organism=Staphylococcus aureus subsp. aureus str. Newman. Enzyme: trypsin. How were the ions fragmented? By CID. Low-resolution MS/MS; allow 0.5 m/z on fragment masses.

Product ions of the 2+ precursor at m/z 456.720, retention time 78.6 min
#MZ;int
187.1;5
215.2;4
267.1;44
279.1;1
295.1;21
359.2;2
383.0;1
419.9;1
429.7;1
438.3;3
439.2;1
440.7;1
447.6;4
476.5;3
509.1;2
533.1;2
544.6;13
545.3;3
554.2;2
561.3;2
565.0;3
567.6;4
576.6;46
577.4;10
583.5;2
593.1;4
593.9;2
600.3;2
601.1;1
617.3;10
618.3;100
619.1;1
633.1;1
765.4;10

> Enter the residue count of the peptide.
Number of residues: 8.

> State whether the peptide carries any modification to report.
Yes (a heavy SILAC label on K8).

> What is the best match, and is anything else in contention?
FFGSDGFK[Label:13C(6)15N(2)] 0.99

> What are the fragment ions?
359.2,y3
561.3,y5
618.3,y6
765.4,y7
295.1,b2
554.2,b5
593.1,b6-H2O
267.1,a2

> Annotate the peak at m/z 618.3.
At m/z 618.3: y6, corresponding to the last 6 residues (GSDGFK), charge 1+.

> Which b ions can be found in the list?
b2 and b5.

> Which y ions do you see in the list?
y3, y5, y6 and y7.